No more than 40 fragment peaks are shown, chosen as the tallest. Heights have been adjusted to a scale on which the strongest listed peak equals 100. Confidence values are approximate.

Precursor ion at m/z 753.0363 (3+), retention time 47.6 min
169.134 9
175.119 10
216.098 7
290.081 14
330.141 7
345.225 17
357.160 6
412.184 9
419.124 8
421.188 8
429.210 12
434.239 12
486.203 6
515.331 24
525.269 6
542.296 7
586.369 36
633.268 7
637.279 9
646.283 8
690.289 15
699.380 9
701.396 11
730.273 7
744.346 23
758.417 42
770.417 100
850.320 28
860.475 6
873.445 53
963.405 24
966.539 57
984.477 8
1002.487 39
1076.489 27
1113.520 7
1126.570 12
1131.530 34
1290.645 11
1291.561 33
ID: KGINQTGAPVC[+57.0215]EEDGDAGLGIR
Confidence: very strong, 99%
Other possibilities: none close
Modifications: carbamidomethylation on C11; Chemical formula: C92H153N29O35S; Mass error: +2.9 ppm; Bonds covered: 13 of 21; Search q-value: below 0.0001; Precursor neutral mass: 2256.087 Da; Order not shown by the fragments: K1-G7, G18-L19, G20-I21
Fragment ions:
ion	m/z
y1	175.12
internal-C[+57.0215]E	290.08
y3	345.23
internal-PVC[+57.0215]	357.16
internal-C[+57.0215]EE	419.12
b9++	434.24
internal-PVC[+57.0215]E	486.20
y5	515.33
y6	586.37
y12-H2O++	637.28
y12++	646.28
b7	699.38
y7	701.40
internal-PVC[+57.0215]EED	730.27
y14++	744.35
y8	758.42
b8	770.42
y9	873.45
b10	966.54
y10-H2O	984.48
y10	1002.49
y11-H2O	1113.52
b11	1126.57
y11	1131.53
y12	1291.56

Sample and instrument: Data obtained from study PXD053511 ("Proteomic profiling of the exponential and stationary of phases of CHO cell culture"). Biological source: Cricetulus griseus. Recorded for this sample: strain: CHO-K1GS (non-antibody producing); material: cell pellet; medium: CD FortiCHO with 4 mM L-glutamine; treatment: cycloheximide before harvest; dose: 100 µg/ml for 5 min; time: 96 h (exponential phase). The sample was digested using trypsin. Measured on Orbitrap Eclipse (HCD).